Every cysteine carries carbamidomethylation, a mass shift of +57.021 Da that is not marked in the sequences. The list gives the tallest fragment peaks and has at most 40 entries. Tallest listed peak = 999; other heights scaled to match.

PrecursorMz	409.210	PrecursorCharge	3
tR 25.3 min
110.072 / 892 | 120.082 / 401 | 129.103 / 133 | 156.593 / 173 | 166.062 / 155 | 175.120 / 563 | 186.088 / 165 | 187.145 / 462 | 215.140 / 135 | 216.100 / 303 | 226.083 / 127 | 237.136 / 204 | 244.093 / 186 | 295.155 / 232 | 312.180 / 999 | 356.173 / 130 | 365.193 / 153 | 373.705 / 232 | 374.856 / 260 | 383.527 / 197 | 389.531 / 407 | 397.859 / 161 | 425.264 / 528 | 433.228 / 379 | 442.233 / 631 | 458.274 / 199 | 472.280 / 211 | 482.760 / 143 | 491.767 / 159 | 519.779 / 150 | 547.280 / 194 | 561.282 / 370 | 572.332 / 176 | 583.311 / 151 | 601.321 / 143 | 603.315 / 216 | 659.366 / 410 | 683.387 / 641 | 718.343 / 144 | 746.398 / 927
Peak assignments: 175.12 y1 +R, 312.18 y2 +H, 156.59 y2^2+, 425.26 y3 +I, 572.33 y4 +F, 659.37 y5 +S, 746.40 y6 +S, 373.71 y6^2+, 442.23 y7^2+ +H, 491.77 y8^2+ +V, 244.09 b2 +NE, 295.16 y2-17, 365.19 y6-17^2+, 433.23 y7-18^2+, 482.76 y8-18^2+, 547.28 y9-18^2+, 226.08 b2-18, 216.10 a2, 237.14 int. VH, 110.07 H immonium, 120.08 F immonium
Candidate sequences:
1. NEVHSSFIHR | 99%
Share of listed intensity explained: 64%; Bonds covered: 8 of 9; Species: Homo sapiens; Precursor neutral mass: 1224.608 Da; Order not fixed by the main ion series: N1-E2

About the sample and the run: Species of origin: Homo sapiens. Spectra were acquired by HCD fragmentation.